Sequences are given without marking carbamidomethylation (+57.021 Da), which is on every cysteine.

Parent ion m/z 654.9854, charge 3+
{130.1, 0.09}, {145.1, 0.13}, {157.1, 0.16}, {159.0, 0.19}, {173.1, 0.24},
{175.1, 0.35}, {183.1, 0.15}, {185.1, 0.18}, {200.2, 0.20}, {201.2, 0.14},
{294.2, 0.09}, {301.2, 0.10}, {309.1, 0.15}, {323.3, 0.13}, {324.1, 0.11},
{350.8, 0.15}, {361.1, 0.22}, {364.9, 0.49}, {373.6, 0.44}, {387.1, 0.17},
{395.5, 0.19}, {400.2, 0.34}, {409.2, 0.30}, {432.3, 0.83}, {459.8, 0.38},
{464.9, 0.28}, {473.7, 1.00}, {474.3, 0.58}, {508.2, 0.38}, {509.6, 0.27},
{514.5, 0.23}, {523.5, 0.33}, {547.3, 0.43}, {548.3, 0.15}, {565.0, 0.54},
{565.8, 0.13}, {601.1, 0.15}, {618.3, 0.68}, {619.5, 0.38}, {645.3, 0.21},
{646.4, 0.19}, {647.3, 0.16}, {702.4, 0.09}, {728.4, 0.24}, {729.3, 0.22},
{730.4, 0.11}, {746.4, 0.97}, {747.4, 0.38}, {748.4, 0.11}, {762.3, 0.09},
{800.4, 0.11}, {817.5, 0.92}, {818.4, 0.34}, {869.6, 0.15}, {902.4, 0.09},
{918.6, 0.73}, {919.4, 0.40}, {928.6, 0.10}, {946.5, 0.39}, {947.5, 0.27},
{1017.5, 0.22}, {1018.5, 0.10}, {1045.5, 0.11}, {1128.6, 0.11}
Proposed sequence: LADHAHTAEVTAQADAWR
Match confidence: 99%
PTMs: none
Theoretical neutral mass: 1961.9344 Da
Mass error: -0.0 ppm
Explained intensity: 64%
Backbone bonds with an ion: 10 of 17
Precursor neutral mass: 1961.934 Da
Explained peaks: b9^2 at 473.7 | y6 or b7 at 746.4 | y7 or b8 at 817.5 | y3 at 432.3 | y8 at 918.6 | y5 at 618.3 | b11-H2O^2 or y10-H2O^2 at 565.0 | b7^2 or y6^2 at 373.6 | y4 at 547.3 | y8 13C at 919.4 | b9 at 946.5 | b5 at 508.2 | y8^2 at 459.8 | y1 at 175.1 | b10^2 at 523.5 | b9-H2O^2 at 464.9 | y9^2 or y14^3 at 509.6 | b9 13C at 947.5 | b10-H2O^2 at 514.5 | y2 at 361.1 | y9 at 1017.5 | b6 at 645.3 | W immonium at 159.0 | b2 at 185.1 | a2 or y1-H2O at 157.1 | y4 13C at 548.3 | b6^2 at 323.3 | y7-NH3 or b8-NH3 at 800.4 | b10 at 1045.5 | b11-H2O or y10-H2O at 1128.6 | y9 13C at 1018.5

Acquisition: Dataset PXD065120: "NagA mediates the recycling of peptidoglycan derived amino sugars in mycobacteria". organism=Mycolicibacterium smegmatis. Sample conditions: material: whole cells; medium: Middlebrook 7H9; time: mid-exponential phase (OD600 0.8); genotype: wild type. Peptides were generated by digestion with trypsin. What were the spectra measured on? Orbitrap Fusion. Fragments were measured at unit resolution, so match them within 0.5 m/z.